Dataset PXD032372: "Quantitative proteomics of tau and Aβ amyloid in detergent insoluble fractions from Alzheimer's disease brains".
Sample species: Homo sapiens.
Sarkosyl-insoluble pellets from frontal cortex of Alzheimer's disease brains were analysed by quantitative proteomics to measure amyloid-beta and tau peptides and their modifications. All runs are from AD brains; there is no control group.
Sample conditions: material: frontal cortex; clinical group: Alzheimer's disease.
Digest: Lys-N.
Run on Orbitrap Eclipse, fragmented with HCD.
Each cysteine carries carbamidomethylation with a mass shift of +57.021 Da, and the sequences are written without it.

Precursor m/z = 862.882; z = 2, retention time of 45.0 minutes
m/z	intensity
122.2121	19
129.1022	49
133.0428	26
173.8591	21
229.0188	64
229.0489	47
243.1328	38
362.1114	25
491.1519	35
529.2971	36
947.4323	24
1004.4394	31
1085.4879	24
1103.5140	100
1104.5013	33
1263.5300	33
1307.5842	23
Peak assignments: 529.2971 [b5], 947.4323 [b9], 1004.4394 [b10 +G], 1103.5140 [b11 +V], 1263.5300 [b12 +C], 243.1328 [y2-H2O], 1085.4879 [b11-H2O], 362.1114 [int(CSN)], 491.1519 [int(CSNE)], 133.0428 [C(cam) immonium]
Peptide call: KEGTICSGNGVCSNEL (90%)
Monoisotopic mass: 1723.7505 Da
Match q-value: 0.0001
Protein's organism: Homo sapiens
Residues the ladder does not order: K1-I5, C6-N9, S13-L16